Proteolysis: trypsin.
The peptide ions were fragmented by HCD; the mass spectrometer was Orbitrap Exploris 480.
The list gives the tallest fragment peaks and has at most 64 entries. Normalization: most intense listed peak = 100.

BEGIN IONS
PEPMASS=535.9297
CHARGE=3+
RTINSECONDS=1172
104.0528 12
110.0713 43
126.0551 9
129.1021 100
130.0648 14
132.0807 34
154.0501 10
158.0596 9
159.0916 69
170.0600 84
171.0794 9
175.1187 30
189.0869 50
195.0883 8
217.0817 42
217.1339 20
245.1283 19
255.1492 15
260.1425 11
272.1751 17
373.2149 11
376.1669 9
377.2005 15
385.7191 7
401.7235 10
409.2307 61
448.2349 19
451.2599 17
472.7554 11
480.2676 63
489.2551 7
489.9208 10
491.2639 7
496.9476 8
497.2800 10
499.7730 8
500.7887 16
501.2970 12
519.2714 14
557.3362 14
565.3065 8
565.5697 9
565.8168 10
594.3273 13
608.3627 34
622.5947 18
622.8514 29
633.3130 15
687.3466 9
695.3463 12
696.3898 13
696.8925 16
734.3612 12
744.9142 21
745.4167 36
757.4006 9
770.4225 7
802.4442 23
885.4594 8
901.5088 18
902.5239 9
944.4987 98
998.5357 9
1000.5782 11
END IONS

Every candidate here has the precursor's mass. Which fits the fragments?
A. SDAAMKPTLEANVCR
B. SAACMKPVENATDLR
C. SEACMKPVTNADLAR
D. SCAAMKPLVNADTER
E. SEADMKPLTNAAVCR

Option E. Matched b and y ion counts: 2 for A, 1 for B, 3 for C, 1 for D and 11 for E.

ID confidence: 0.99
Ions assigned: y1 = 175.1187, y3 = 377.2005, y4 = 448.2349, y5 = 519.2714, y5^2 = 260.1425, y6 = 633.3130, y7 = 734.3612, y9 = 944.4987, y9^2 = 472.7554, y13^2 = 695.3463, b2 = 217.0817, a2 = 189.0869, M immonium = 104.0528
Likely also present: WLDQRDKNKPFMLVVGHKAPHR (5+), giving y3 = 409.2307, y4 = 480.2676, y5 = 608.3627, y6 = 745.4167, y7 = 802.4442, y8 = 901.5088, y9 = 1000.5782